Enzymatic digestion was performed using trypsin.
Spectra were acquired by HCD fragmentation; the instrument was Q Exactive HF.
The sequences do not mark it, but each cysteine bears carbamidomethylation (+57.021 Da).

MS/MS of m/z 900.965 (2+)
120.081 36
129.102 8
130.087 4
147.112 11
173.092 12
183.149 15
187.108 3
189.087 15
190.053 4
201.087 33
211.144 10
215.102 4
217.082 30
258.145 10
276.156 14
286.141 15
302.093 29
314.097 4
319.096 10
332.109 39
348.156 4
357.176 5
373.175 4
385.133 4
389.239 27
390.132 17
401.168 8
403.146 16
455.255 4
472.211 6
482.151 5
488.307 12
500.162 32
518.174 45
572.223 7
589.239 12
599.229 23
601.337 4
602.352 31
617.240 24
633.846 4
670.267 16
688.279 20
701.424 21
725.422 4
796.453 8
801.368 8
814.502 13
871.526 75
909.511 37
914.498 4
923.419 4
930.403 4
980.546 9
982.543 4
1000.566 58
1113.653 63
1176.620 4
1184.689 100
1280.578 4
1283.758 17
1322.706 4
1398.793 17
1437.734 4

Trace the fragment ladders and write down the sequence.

Given a precursor m/z of 900.965 and a charge of 2+, the neutral mass equals 1799.915 Da.

The y series is read from the C-terminus and starts from water plus a proton (19.018):
y1 147.112: +128.094 = K
y2 276.156: +129.044 = E
y3 389.239: +113.083 = L/I
y4 488.307: +99.068 = V
y5 602.352: +114.045 = N
y6 701.424: +99.072 = V
y7 814.502: +113.078 = L/I
y8 871.526: +57.024 = G
y9 1000.566: +129.040 = E
y10 1113.653: +113.087 = L/I
y11 1184.689: +71.036 = A
y12 1283.758: +99.069 = V
y13 1398.793: +115.035 = D
Last y ion to MH+: 402.13 = residues left unassigned

The b-ion series, read from the N-terminus, with a start of 1.007 (one proton):
b2 217.082: +216.075 = a gap that may be D + T, or E + S (this step gives no order)
b3 332.109: +115.027 = D
b4 403.146: +71.037 = A
b5 518.174: +115.028 = D
b6 617.240: +99.066 = V
b7 688.279: +71.039 = A
b8 801.368: +113.089 = L/I
b9 930.403: +129.035 = E

These steps get as far as {216.075}DADVALEGLVNVLEK, leaving the gaps open. Mass does not tell L from I, so L stands for either.

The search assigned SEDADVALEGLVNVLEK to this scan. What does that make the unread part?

216.075 = SE (calculated 216.075)
The whole peptide comes to 1799.915 Da, against 1799.915 measured.

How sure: confident
Ion assignments: 129.102 y1-H2O | 130.087 y1-NH3 | 147.112 y1 | 187.108 internal DV-CO | 189.087 a2 | 215.102 internal DV | 217.082 b2 | 258.145 y2-H2O | 276.156 y2 | 286.141 internal ADV | 314.097 b3-H2O | 332.109 b3 | 357.176 internal ADVA | 385.133 b4-H2O | 389.239 y3 | 401.168 internal DADV | 403.146 b4 | 488.307 y4 | 500.162 b5-H2O | 518.174 b5 | 599.229 b6-H2O | 602.352 y5 | 617.240 b6 | 670.267 b7-H2O | 688.279 b7 | 701.424 y6 | 801.368 b8 | 814.502 y7 | 871.526 y8 | 930.403 b9 | 1000.566 y9 | 1113.653 y10 | 1184.689 y11 | 1283.758 y12 | 1398.793 y13